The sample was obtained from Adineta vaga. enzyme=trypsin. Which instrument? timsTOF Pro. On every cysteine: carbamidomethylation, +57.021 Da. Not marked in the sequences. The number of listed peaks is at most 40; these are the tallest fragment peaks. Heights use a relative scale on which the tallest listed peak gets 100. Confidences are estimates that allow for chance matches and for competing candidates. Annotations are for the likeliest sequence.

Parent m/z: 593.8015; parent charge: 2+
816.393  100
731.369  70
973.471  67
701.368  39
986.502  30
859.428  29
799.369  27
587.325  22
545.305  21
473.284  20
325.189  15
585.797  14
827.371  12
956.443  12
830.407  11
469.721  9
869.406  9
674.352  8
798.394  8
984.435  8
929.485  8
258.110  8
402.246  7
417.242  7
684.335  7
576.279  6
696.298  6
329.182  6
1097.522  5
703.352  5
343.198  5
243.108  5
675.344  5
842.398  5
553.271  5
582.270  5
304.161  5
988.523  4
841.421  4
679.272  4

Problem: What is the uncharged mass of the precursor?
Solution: 1185.588 Da, obtained as 2 × (m/z − 1.00728).

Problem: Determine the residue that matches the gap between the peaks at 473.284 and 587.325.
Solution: Here the gap is 114.041, a match for asparagine (N) with its residue mass of 114.043.

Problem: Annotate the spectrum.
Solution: y3 +QVR = 402.246, y4 +A = 473.284, y5 +N = 587.325, y6 +N = 701.368, y7 +D = 816.393, y8 +I = 929.485, y9 +G = 986.502, b3 +EAG = 258.110, y6-NH3 = 684.335, y7-H2O = 798.394, y7-NH3 = 799.369, b7-H2O = 696.298

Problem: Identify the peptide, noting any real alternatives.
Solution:
1) EAGIDNNAQVR - 90%
Likely also present: TINQGEQLER, 2+, precursor 594.30. Ions: y2 = 304.161, b3 = 329.182, y4 = 545.305, y5 = 674.352, y6 = 731.369, y7 = 859.428, y8 = 973.471